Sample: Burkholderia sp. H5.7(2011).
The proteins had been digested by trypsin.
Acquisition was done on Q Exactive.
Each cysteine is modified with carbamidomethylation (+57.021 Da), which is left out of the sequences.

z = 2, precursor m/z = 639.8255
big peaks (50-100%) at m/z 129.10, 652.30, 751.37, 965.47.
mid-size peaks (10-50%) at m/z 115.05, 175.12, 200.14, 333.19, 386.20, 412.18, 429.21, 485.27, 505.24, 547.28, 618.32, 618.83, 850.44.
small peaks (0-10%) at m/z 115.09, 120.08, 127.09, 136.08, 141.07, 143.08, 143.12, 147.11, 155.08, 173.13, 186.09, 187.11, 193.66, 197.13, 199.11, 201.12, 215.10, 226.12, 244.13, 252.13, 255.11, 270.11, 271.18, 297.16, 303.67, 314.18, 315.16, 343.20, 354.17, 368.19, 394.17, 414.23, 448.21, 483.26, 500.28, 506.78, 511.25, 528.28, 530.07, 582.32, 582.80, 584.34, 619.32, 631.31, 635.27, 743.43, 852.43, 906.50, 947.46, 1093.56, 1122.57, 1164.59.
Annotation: 965.47 [y9] | 751.37 [y7] | 652.30 [y6] | 850.44 [y8] | 333.19 [y3] | 505.24 [y5] | 200.14 [internal AK] | 429.21 [b4] | 175.12 [y1] | 547.28 [y10²⁺] | 115.05 [b1] | 412.18 [b4-NH3] | 314.18 [b3] | 511.25 [b5-NH3] | 528.28 [b5] | 1093.56 [y10] | 297.16 [b3-NH3] | 343.20 [internal KDV] | 244.13 [internal KD] | 582.80 [y11²⁺] | 414.23 [internal AKDV] | 448.21 [y4] | 186.09 [b2] | 631.31 [precursor-NH3²⁺] | 500.28 [a5] | 120.08 [imm F] | 635.27 [y6-NH3] | 947.46 [y9-H2O] | 187.11 [internal DV-CO] | 215.10 [internal DV]
Sequences that fit: {"(carb)-AAKDVVFGDSAR": "90%"}
Bond coverage: 10 of 11
Measured neutral mass: 1277.636 Da
Residues the ladder does not order: S10-A11